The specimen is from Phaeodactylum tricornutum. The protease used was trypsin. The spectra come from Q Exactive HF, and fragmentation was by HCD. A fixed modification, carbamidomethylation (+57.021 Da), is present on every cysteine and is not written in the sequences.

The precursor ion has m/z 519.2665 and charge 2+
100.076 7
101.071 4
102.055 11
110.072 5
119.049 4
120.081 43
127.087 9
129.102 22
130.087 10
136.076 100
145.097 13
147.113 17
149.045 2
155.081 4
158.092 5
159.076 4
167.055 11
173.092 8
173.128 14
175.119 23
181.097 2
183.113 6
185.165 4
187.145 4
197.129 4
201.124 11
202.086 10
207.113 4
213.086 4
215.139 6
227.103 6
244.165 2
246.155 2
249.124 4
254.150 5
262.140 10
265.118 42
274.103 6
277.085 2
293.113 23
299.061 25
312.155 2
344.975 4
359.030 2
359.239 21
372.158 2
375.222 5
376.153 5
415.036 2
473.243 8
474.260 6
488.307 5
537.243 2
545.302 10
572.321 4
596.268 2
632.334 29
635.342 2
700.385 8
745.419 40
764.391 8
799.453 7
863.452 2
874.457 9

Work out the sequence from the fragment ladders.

The uncharged mass of the precursor at m/z 519.2665 (2+) is 1036.518 Da.

Series: y; read from: C-terminus; start: water plus a proton (19.018):
y1 175.119: +156.101 = R
y2 246.155: +71.036 = A
y3 359.239: +113.084 = L/I
y ion 545.302: +186.063 = possibly W, or A + D, or E + G (order not shown)
y ion 632.334: +87.032 = S
y ion 745.419: +113.085 = L/I
y ion 874.457: +129.038 = E
The whole peptide (MH+) lies 163.07 above the last y ion, matching Y

Sequence with mass gaps: YELS{186.063}LAR. Mass does not tell L from I, so L stands for either.

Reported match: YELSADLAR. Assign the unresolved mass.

Gap 186.063 -> AD (186.064)
The whole peptide comes to 1036.519 Da, against 1036.518 measured.

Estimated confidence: firm
Assignments: {"136.076": "immonium Y", "265.118": "a2", "745.419": "y7", "632.334": "y6", "175.119": "y1", "293.113": "b2", "359.239": "y3", "173.128": "LS-CO internal", "201.124": "LS internal", "102.055": "immonium E", "545.302": "y5", "874.457": "y8", "274.103": "SAD internal", "183.113": "LS-H2O internal", "158.092": "y1-NH3", "159.076": "SA internal", "246.155": "y2"}